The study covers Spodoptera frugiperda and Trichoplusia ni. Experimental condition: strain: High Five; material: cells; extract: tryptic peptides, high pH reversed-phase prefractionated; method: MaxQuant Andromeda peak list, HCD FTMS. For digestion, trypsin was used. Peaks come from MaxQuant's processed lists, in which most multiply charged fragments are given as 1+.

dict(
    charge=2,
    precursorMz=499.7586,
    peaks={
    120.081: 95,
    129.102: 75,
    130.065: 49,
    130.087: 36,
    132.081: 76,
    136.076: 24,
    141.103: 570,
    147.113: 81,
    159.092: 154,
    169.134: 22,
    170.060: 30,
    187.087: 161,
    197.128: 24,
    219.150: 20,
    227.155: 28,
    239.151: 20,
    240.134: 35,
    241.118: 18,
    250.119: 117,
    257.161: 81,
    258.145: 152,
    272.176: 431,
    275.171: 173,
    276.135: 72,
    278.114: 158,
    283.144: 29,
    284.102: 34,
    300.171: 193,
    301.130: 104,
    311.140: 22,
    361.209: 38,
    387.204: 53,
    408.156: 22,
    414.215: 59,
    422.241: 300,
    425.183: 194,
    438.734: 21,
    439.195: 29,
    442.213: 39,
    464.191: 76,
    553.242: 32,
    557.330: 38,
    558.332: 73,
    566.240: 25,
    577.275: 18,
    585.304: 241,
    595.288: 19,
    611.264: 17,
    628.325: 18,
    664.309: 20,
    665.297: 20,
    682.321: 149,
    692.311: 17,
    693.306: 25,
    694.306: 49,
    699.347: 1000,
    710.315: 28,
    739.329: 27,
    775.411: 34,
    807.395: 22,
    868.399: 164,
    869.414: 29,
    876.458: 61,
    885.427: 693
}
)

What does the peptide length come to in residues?
It has 7 residues.

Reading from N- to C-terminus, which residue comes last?
Lysine, symbol K.

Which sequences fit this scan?
1) LWNYFQK [0.99]

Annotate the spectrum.
147.11: y1 +K, 275.17: y2 +Q, 422.24: y3 +F, 585.30: y4 +Y, 699.35: y5 +N, 885.43: y6 +W, 300.17: b2 +LW, 414.22: b3 +N, 577.28: b4 +Y, 129.10: y1-H2O, 130.09: y1-NH3, 257.16: y2-H2O, 258.15: y2-NH3, 682.32: y5-NH3, 868.40: y6-NH3, 272.18: a2, 250.12: internal NY-CO, 276.14: internal FQ, 278.11: internal NY, 283.14: internal YF-CO, 301.13: internal WN, 311.14: internal YF, 425.18: internal NYF, 439.20: internal YFQ, 464.19: internal WNY, 553.24: internal NYFQ, 611.26: internal WNYF, 120.08: immonium F, 136.08: immonium Y, 159.09: immonium W

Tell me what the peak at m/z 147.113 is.
The peak at m/z 147.113 is the ion y1, which here means the last residue (K), charge 1+.

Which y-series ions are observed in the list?
y1, y2, y3, y4, y5 and y6.

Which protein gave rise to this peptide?
Beta-hexosaminidase (LOC113497289, Q8T4N1, Trichoplusia ni), residues 401 to 407 (not unique: other genes encoding it, 2).